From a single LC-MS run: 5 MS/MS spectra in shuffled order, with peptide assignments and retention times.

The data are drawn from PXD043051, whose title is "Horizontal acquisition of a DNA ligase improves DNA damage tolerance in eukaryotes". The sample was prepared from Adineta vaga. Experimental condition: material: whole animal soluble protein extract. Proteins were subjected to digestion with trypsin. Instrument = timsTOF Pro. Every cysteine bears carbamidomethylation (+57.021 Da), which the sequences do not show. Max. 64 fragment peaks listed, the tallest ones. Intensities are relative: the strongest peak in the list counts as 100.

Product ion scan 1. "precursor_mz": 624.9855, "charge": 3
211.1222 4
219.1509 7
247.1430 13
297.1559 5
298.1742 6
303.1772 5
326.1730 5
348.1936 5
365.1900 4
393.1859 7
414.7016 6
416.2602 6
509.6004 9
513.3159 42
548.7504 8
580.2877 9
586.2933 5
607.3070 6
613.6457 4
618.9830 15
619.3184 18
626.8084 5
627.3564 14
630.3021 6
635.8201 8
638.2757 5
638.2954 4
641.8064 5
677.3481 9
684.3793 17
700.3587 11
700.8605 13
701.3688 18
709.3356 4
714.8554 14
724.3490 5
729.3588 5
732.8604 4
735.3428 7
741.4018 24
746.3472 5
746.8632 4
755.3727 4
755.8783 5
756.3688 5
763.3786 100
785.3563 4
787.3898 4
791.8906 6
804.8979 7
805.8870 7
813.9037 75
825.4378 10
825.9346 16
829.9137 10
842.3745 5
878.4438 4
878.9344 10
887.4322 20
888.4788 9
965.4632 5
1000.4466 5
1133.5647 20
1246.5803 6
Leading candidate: VFTPGTHGSTFGGNPLGAR
Estimated probability: 0.99
Ions assigned:
a2	219.1509
b2	247.1430
y3	303.1772
b3	348.1936
internal PGTH	393.1859
y4	416.2602
y5	513.3159
precursor-18^3	618.9830
precursor-17^3	619.3184
y13-18^2	626.8084
y6	627.3564
y13^2	635.8201
y14-18^2	677.3481
y7	684.3793
y15^2	714.8554
y8	741.4018
y16^2	763.3786
y17-18^2	804.8979
b17-17^2	805.8870
y17^2	813.9037
y18-18^2	878.4438
y18-17^2	878.9344
y18^2	887.4322
y9	888.4788
y12	1133.5647
b13	1246.5803
Eluted at 42.5 min

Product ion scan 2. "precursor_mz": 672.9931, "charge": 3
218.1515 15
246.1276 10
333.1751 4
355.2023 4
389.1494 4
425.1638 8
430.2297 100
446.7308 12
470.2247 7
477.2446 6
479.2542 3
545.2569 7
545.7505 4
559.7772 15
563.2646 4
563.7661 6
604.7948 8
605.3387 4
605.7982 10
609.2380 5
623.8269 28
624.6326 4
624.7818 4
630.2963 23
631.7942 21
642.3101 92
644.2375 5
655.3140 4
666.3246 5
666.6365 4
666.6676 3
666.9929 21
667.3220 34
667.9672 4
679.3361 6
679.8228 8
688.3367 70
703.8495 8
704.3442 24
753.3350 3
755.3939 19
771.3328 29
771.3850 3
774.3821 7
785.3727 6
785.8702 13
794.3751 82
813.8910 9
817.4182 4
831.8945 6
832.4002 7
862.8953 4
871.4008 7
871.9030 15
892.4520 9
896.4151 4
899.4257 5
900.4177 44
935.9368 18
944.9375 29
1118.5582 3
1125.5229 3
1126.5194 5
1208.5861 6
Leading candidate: KPEDWDKPEHIPDPDAK
Estimated probability: 0.99
Ions assigned:
y2	218.1515
y3	333.1751
b3	355.2023
internal PDPD	425.1638
y4	430.2297
y8^2	446.7308
b4	470.2247
internal PEHI	477.2446
y5	545.2569
y10^2	559.7772
b9^2	563.2646
y11^2	623.8269
y16^3	630.2963
b10^2	631.7942
y6	642.3101
precursor-18^3	666.9929
precursor-17^3	667.3220
b11-18^2	679.3361
b11-17^2	679.8228
b11^2	688.3367
y7	755.3939
b6	771.3328
y13^2	774.3821
b13-18^2	785.3727
b13-17^2	785.8702
b13^2	794.3751
y14^2	831.8945
y14^2+i	832.4002
y8	892.4520
y15^2	896.4151
b7	899.4257
b15^2	900.4177
b16^2	935.9368
y16^2	944.9375
y10	1118.5582
b9	1125.5229
Eluted at 30.5 min

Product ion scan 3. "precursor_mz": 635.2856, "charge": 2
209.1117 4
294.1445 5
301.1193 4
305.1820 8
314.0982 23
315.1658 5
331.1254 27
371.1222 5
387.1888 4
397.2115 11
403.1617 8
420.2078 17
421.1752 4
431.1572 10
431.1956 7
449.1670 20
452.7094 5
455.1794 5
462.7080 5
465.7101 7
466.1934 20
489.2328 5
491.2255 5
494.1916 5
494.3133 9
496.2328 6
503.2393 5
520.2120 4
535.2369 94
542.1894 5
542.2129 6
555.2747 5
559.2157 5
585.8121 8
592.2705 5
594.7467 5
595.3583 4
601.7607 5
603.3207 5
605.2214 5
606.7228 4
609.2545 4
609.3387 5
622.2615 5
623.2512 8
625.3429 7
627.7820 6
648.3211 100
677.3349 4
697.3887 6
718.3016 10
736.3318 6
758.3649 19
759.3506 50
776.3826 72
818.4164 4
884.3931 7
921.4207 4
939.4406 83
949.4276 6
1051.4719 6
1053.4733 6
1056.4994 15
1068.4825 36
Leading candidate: SNEYQLN[Deamidated]DSAK
Estimated probability: 0.99
Ions assigned:
y3	305.1820
b3-17	314.0982
b3	331.1254
internal EYQ-18	403.1617
y4	420.2078
internal EYQ	421.1752
a4	466.1934
b4	494.1916
y5	535.2369
b5-17	605.2214
y6	648.3211
b6-17	718.3016
y7-18	758.3649
y7-17	759.3506
y7	776.3826
y8-18	921.4207
y8	939.4406
y9-17	1051.4719
y9	1068.4825
Eluted at 21.7 min

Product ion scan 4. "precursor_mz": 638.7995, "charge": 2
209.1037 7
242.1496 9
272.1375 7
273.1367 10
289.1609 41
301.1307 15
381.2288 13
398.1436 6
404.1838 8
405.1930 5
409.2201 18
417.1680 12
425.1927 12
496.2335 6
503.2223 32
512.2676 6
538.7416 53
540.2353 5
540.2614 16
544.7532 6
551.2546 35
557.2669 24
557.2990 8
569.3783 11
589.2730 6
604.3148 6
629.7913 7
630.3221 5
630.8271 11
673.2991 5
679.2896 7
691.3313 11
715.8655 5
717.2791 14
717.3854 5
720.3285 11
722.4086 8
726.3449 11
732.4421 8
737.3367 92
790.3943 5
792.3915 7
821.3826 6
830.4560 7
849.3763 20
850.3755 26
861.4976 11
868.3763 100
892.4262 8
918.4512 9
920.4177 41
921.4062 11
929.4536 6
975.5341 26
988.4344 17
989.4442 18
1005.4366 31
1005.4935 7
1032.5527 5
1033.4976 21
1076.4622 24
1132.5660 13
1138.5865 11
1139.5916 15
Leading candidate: TVAHMWFDNR
Estimated probability: 0.99
Ions assigned:
internal AH	209.1037
y2-17	272.1375
y2	289.1609
y3	404.1838
b4	409.2201
y7^2	503.2223
a5	512.2676
y8^2	538.7416
b5	540.2614
y4	551.2546
precursor-18^2	629.7913
b6	726.3449
y5	737.3367
y6-18	850.3755
y6	868.3763
b8	988.4344
b8+i	989.4442
y7	1005.4366
y8	1076.4622
Eluted at 37.1 min

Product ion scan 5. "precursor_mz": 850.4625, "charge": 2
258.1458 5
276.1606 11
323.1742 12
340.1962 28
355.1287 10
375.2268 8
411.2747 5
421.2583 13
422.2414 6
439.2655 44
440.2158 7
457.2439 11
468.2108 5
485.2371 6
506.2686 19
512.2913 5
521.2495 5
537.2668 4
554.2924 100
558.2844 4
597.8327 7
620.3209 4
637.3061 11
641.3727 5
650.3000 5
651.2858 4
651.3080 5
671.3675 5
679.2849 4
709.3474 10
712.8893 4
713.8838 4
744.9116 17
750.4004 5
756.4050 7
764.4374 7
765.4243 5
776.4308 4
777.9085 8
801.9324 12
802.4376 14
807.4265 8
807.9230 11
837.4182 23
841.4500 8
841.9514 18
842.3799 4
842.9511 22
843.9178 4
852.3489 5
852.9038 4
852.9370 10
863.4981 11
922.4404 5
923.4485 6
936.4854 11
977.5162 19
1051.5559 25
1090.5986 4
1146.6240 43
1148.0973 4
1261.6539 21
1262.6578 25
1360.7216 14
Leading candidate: PNKVDPLVSLMMVEK
Estimated probability: 0.99
Ions assigned:
y2-18	258.1458
y2	276.1606
b3-17	323.1742
b3	340.1962
y3	375.2268
a4	411.2747
b4-18	421.2583
b4-17	422.2414
b4	439.2655
internal NKVD	457.2439
y4	506.2686
b5-17	537.2668
b5	554.2924
b11^2	597.8327
y5	637.3061
internal PLVSLM	641.3727
b13^2	712.8893
y13^2	744.9116
y6	750.4004
b7	764.4374
y14^2	801.9324
y14^2+i	802.4376
y7	837.4182
precursor-18^2	841.4500
precursor-17^2	841.9514
b8	863.4981
y8	936.4854
y10	1146.6240
y11	1261.6539
y11+i	1262.6578
y12	1360.7216
Eluted at 79.1 min